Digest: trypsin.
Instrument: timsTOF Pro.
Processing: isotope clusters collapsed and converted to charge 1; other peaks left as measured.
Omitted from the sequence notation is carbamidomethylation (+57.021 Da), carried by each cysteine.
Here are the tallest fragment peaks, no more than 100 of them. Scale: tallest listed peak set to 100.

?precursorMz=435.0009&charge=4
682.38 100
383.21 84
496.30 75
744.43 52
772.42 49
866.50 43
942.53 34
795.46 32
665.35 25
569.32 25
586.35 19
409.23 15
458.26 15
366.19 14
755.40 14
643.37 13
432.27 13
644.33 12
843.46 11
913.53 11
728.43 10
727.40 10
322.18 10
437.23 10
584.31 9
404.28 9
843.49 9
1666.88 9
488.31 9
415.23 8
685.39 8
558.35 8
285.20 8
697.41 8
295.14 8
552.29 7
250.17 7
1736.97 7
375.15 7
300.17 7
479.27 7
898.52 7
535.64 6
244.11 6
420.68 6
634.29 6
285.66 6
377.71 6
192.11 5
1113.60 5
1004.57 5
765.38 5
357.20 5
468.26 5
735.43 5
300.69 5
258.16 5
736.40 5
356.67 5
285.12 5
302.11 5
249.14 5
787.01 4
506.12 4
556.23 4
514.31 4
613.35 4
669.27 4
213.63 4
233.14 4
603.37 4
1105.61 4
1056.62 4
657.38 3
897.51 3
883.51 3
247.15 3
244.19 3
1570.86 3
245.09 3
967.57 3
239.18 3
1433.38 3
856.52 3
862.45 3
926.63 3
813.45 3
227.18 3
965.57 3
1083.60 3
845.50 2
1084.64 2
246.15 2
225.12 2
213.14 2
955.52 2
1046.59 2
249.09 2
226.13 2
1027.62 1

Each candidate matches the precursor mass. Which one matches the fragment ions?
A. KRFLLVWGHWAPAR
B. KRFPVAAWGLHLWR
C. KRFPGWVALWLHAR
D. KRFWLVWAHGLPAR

Answer: C

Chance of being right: 99%
Identified fragments: 192.11 = y3^2 | 244.11 = int. GW | 246.15 = y2 | 285.20 = b2 | 300.17 = int. LW | 366.19 = y3-17 | 377.71 = b6-18^2 | 383.21 = y3 | 404.28 = a3 | 432.27 = b3 | 437.23 = int. WLH | 479.27 = y4-17 | 496.30 = y4 | 558.35 = a5 | 569.32 = b5-17 | 586.35 = b5 | 665.35 = y5-17 | 682.38 = y5 | 744.43 = a6 | 755.40 = b6-17 | 772.42 = b6 | 795.46 = y6 | 866.50 = y7 | 942.53 = b8 | 965.57 = y8 | 1736.97 = precursor